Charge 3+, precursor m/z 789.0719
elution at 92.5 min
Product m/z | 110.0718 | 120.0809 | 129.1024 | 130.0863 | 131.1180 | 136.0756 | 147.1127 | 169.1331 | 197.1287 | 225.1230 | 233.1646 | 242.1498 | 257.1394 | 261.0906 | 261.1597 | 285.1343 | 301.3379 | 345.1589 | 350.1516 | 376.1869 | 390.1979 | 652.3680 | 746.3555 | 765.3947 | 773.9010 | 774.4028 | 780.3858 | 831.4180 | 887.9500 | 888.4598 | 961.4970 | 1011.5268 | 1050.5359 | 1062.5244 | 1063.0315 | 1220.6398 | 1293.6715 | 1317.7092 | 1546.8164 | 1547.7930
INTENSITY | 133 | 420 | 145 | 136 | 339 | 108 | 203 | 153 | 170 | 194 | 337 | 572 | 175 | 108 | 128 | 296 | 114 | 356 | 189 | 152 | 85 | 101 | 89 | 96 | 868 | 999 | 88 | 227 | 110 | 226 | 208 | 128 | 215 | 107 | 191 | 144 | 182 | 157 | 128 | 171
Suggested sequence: LQCVFLDPASAGIGYGRNINEK
Chance of being right: 90%
Modifications: none | Molecular formula: C104H165N29O32S | Calculated monoisotopic mass: 2364.1896 Da | Intensity explained: 71% | Bonds covered: 10 of 21 | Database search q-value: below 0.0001 | Protein match: Rho GTPase-activating protein 35 (Arhgap35, Q91YM2) | Observed mass: 2364.194 Da | Residues whose order the peaks leave open: L1-Q2, P8-A11, G12-I13, G14-I19, N20-E21
Peaks accounted for:
147.11 → y1
390.20 → y3
1050.54 → y9
1220.64 → y11
1546.82 → y15
773.90 → y15(2+)
831.42 → y16(2+)
887.95 → y17(2+)
961.50 → y18(2+)
1062.52 → y20(2+)
242.15 → b2
345.16 → b3
129.10 → y1-H2O
130.09 → y1-NH3
765.39 → y15-NH3(2+)
225.12 → b2-NH3
233.16 → int(FL-CO)
261.16 → int(FL)
350.15 → int(CVF)
376.19 → int(FLD)
120.08 → imm(F)
136.08 → imm(Y)
774.40 → y15(2+) isotope
1063.03 → y20(2+) isotope

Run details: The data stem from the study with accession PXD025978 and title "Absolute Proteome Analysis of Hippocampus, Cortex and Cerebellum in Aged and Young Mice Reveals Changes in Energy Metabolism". The material is from Mus musculus. The proteins were cleaved with trypsin. Recorded with HCD fragmentation (instrument: Q Exactive HF).